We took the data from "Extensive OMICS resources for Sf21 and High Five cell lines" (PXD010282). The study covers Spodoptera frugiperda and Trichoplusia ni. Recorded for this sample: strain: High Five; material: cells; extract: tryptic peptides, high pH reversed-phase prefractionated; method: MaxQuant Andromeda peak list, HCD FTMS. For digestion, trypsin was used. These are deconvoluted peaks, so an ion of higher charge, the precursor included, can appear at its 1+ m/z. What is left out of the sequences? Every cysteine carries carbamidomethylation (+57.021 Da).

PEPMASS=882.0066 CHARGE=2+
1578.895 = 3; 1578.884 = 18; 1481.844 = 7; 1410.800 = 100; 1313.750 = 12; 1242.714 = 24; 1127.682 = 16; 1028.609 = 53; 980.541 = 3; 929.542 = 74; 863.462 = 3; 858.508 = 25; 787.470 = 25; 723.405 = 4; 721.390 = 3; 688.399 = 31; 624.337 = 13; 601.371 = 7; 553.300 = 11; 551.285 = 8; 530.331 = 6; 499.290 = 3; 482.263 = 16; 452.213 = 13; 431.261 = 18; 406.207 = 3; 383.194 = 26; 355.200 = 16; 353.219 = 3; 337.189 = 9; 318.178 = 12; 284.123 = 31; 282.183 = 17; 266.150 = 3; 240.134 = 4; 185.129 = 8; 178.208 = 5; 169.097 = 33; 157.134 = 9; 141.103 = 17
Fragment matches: y3+ +GNK = 318.178, y4+ +L = 431.261, y5+ +V = 530.331, y6+ +A = 601.371, y7+ +S = 688.399, y8+ +V = 787.470, y9+ +A = 858.508, y10+ +A = 929.542, y11+ +V = 1028.609, y12+ +V = 1127.682, y13+ +D = 1242.714, y14+ +A = 1313.750, y15+ +P = 1410.800, y16+ +A = 1481.844, y17+ +P = 1578.884, b2+ +AL = 185.129, b3+ +P = 282.183, b4+ +A = 353.219, a2+ = 157.134, int(PA-CO) = 141.103, int(PA) = 169.097, int(APA) = 240.134, int(PAP) = 266.150, int(PAD) = 284.123, int(PAPA) = 337.189, int(PADV) = 383.194, int(PAPAD) = 452.213, int(PADVV) = 482.263, int(PAPADV) = 551.285, int(PADVVA) = 553.300
Proposed sequence: ALPAPADVVAAVSAVLGNK, 0.99
Theoretical neutral mass: 1761.9989 Da | Mass error: -0.1 ppm | Taxon: Trichoplusia ni | Measured neutral mass: 1761.999 Da | Residues the ladder does not order: A1-L2, G17-K19